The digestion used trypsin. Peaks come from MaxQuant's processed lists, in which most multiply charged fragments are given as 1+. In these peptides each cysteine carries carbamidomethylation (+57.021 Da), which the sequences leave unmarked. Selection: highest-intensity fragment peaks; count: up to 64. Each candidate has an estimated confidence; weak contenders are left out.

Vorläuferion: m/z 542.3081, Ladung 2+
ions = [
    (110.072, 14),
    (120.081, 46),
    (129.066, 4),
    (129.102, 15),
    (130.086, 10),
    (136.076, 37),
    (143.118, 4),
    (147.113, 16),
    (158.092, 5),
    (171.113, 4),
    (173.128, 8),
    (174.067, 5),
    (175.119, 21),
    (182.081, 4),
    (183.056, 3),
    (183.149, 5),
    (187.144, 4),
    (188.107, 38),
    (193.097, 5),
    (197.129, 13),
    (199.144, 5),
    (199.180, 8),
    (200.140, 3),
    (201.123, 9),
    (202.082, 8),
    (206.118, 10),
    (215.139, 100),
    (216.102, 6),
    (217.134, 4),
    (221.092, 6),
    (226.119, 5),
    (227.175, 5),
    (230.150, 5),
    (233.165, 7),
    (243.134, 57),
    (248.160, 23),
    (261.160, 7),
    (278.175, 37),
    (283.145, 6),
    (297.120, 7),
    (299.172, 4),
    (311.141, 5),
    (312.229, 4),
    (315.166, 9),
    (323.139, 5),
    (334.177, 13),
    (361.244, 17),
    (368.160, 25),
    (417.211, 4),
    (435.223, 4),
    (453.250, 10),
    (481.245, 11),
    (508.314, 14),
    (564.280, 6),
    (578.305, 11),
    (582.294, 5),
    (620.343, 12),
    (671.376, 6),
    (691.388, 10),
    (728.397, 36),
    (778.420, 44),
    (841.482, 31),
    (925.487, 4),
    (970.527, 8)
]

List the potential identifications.
- LEIGYFLTK (99%)

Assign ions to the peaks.
imm F	120.081
y1-H2O	129.102
y1-NH3	130.086
imm Y	136.076
internal IG-CO	143.118
y1	147.113
internal IG	171.113
internal GY-CO	193.097
a2	215.139
internal GY	221.092
y2-H2O	230.150
internal FL-CO	233.165
b2	243.134
y2	248.160
internal FL	261.160
internal YF-CO	283.145
internal YF	311.141
internal IGY	334.177
y3	361.244
internal GYF	368.160
internal IGYF	481.245
y4	508.314
y5	671.376
y6	728.397
y7	841.482
y8	970.527